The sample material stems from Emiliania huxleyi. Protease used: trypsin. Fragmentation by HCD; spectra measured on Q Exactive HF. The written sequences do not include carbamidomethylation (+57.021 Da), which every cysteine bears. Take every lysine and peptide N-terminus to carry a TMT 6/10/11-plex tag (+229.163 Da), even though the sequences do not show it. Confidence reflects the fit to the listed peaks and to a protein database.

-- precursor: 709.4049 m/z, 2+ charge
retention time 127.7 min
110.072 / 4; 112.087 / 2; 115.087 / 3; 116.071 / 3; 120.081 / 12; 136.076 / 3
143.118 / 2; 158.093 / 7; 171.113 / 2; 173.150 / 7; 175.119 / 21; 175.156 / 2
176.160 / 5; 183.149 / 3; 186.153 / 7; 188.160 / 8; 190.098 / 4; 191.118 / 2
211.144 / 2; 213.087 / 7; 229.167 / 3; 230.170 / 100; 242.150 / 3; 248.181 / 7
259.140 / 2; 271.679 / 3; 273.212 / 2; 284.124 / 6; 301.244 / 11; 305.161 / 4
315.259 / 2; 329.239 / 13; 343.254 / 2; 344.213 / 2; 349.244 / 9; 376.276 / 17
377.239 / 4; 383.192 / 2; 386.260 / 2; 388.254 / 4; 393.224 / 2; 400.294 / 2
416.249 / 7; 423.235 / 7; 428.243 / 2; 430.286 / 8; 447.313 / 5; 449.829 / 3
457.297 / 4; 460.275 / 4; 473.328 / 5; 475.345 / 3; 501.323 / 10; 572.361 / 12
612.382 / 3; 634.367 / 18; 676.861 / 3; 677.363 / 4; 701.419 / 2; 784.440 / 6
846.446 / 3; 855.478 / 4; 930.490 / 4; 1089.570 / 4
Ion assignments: 175.119 -> y1, 393.224 -> y3, 634.367 -> y6, 846.446 -> y8, 1089.570 -> y11, 329.239 -> b1, 430.286 -> b2, 501.323 -> b3, 572.361 -> b4, 784.440 -> b6, 855.478 -> b7, 158.093 -> y1-NH3, 305.161 -> y2-NH3, 301.244 -> a1, 473.328 -> a3, 242.150 -> int AVA, 284.124 -> int APD, 383.192 -> int PDAV, 112.087 -> imm R-NH3, 120.081 -> imm F, 230.170 -> whole tag
Candidate: VTAAPDAVAAFR
Match probability: 99%
Chemical formula: C61[13C]4H105N16[15N]O18
Error: +1.7 ppm
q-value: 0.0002
Order not fixed by the main ion series: P5-D6, V8-A9, A10-F11